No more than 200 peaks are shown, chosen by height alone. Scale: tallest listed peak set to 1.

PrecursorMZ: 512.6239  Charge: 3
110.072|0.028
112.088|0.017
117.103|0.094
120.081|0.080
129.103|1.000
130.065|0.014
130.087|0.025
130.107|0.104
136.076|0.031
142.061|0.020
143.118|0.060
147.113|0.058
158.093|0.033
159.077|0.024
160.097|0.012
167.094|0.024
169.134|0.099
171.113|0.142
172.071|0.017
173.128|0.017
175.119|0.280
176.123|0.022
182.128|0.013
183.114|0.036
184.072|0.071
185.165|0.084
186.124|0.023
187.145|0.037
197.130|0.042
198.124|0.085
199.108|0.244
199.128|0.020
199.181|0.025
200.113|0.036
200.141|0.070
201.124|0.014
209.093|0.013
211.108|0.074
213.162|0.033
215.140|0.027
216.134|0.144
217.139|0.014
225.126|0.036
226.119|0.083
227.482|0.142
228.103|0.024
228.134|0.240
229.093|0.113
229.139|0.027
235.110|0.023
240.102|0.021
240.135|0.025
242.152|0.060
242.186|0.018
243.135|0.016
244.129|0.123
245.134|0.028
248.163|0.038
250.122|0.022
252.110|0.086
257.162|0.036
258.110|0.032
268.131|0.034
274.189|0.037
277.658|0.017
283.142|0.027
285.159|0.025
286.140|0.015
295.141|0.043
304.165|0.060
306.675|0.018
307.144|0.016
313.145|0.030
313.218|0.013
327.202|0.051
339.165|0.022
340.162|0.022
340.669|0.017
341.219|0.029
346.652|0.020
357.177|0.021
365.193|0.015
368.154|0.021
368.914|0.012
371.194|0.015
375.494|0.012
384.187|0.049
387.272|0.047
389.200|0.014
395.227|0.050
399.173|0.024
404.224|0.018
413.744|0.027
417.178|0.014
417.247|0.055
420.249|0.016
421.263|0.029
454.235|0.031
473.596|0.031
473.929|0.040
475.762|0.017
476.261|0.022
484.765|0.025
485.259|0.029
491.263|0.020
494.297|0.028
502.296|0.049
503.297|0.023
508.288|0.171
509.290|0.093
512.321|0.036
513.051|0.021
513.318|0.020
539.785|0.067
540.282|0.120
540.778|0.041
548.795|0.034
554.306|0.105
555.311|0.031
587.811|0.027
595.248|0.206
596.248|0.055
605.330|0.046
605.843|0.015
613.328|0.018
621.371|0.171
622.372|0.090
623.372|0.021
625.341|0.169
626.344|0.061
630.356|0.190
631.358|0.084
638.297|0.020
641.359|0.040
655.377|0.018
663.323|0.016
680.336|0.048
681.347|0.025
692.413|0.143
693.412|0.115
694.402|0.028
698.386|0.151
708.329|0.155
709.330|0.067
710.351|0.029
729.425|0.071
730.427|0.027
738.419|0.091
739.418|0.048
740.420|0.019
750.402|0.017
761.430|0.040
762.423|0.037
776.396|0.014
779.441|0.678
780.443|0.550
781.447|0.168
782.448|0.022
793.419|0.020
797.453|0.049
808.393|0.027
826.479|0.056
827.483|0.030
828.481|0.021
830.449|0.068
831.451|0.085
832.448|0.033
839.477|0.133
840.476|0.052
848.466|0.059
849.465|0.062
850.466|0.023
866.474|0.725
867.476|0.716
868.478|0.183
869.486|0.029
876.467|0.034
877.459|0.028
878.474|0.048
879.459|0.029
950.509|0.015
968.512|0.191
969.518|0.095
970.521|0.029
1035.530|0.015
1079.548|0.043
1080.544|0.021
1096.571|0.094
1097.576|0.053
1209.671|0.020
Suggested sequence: VQVLQETLAHIER
Reliability: 99%
Alternative assignments: -
Molecular formula: C67H114N20O21
Monoisotopic mass: 1534.8467 Da
Precursor error: +2.0 ppm
Share of listed intensity explained: 19%
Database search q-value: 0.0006
Precursor neutral mass: 1534.850 Da
Peak labels: imm. H 110.07 | imm. R-NH3 112.09 | y1-NH3 158.09 | y1 175.12 | y1+i 176.12 | a2 200.14 | b2-NH3 211.11 | b2 228.13 | b2+i 229.14 | y4(2+) 277.66 | y2 304.17 | b3 327.20 | QVL internal 341.22 | LQE internal 371.19 | y3 417.25 | y8-H2O(2+) 475.76 | y8(2+) 484.77 | y9-H2O(2+) 539.79 | y9-NH3(2+) 540.28 | y9(2+) 548.80 | y4 554.31 | y4+i 555.31 | y10(2+) 605.33 | y5 625.34 | y5+i 626.34 | y6 738.42 | y6+i 739.42 | y6+2i 740.42 | y7 839.48 | y7+i 840.48 | y8-H2O 950.51 | y8 968.51 | y8+i 969.52 | y8+2i 970.52 | y9-NH3 1079.55 | y9-NH3+i 1080.54 | y9 1096.57 | y9+i 1097.58 | y10 1209.67

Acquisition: The peptides result from digestion with trypsin. Precursors were fragmented using HCD; instrument: Q Exactive HF.